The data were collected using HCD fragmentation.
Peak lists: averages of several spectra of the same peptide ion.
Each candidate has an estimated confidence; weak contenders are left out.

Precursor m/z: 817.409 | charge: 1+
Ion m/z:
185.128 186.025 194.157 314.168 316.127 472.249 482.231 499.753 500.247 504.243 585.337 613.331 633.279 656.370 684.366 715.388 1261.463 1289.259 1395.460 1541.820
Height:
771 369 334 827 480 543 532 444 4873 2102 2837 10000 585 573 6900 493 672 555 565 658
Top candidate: ALEWLAD [near certain]
Chemical formula: C38H56N8O12
Calculated monoisotopic mass: 816.4018 Da
Identified fragments: 185.128 [b2], 314.168 [b3], 316.127 [EW internal], 472.249 [a4], 482.231 [b4-18], 500.247 [b4], 504.243 [y4], 585.337 [a5], 613.331 [b5], 633.279 [y5], 656.370 [a6], 684.366 [b6]